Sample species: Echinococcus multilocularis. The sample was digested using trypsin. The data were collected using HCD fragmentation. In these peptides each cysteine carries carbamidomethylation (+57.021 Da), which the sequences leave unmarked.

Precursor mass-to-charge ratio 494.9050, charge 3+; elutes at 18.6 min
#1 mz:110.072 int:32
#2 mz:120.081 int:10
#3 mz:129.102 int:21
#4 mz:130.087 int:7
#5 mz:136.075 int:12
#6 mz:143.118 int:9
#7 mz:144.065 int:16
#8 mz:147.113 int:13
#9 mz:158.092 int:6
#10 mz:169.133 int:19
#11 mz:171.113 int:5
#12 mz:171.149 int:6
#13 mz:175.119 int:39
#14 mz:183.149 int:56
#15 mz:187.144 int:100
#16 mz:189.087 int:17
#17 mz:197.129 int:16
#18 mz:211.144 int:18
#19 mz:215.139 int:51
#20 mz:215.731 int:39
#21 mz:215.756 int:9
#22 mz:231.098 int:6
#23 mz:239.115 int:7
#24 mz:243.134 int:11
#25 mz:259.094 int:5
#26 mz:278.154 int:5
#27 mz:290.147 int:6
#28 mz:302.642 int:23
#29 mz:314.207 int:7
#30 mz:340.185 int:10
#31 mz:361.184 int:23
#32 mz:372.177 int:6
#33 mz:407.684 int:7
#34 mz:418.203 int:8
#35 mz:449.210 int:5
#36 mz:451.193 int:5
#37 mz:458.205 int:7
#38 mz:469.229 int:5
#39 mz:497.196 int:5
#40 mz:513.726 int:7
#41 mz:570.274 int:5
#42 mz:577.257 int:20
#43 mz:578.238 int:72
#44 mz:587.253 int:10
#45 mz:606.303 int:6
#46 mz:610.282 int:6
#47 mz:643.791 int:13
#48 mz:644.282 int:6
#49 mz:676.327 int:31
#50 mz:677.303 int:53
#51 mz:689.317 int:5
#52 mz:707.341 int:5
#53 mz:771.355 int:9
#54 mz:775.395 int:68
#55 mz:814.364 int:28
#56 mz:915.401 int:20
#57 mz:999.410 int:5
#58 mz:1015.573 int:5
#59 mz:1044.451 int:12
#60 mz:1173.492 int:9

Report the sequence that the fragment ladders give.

Neutral precursor mass: 1481.693 Da, from m/z 494.9050 at charge 3+.

Reading the y ions from the C-terminus, with water plus a proton (19.018) as the start:
y1 175.119: +156.101 = R
y2 290.147: +115.028 = D
y3 418.203: +128.056 = Q
y4 578.238: +160.035 = C(+57.02)
y5 677.303: +99.065 = V
y6 814.364: +137.061 = H
y7 915.401: +101.037 = T
y8 1044.451: +129.050 = E
y9 1173.492: +129.041 = E
Interval from the last y ion to the full peptide (MH+): 309.21 = an open gap

Partial sequence: <309.21>EETHVCQDR.

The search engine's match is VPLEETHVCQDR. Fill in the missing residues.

The gap of 309.21 is VPL, calculated 309.205.
Whole peptide: calculated 1481.693 Da, measured 1481.693.

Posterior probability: 99%
Peak annotations: 110.072 (Imm-H), 158.092 (y1-NH3), 169.133 (a2), 175.119 (y1), 197.129 (b2), 290.147 (y2), 340.185 (PLE internal), 372.177 (LEE internal), 407.684 (y6++), 418.203 (y3), 449.210 (y7-H2O++), 458.205 (y7++), 469.229 (PLEE internal), 497.196 (EETH internal), 513.726 (y8-H2O++), 570.274 (PLEET internal), 578.238 (y4), 587.253 (y9++), 643.791 (y10++), 677.303 (y5), 814.364 (y6), 915.401 (y7), 1044.451 (y8), 1173.492 (y9)
Probable co-eluting peptide: TIVVTDGER, 2+, precursor 495.27. Ions: 215.139 (b2), 314.207 (b3), 361.184 (y3), 577.257 (y5), 676.327 (y6), 775.395 (y7)